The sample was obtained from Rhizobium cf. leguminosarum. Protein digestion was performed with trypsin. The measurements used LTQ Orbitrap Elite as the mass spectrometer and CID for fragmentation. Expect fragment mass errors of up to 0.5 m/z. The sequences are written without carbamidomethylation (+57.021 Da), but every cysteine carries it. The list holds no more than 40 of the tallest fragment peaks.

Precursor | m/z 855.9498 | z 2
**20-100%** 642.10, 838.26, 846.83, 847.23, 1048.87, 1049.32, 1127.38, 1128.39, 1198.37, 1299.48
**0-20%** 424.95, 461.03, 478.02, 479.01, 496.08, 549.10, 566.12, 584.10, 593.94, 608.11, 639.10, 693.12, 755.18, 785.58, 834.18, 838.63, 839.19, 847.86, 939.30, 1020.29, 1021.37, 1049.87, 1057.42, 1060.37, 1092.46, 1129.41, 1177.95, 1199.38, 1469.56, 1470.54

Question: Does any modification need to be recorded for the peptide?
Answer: No, none to report.

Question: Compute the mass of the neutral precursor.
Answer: 1709.885 Da, where the mass equals 2 times (m/z − 1.00728).

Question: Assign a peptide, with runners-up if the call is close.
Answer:
1) QLGLTAPQFFFASQR (confidence 99%)

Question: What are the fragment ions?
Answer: {"461.03": "y4", "496.08": "b5-NH3", "566.12": "b6-H2O", "584.10": "b6", "608.11": "y5", "755.18": "y6", "847.23": "p-H2O++", "939.30": "b9-NH3", "1127.38": "y9", "1128.39": "y9 isotope", "1198.37": "y10", "1199.38": "y10 isotope", "1299.48": "y11", "1469.56": "y13", "1470.54": "y13 isotope"}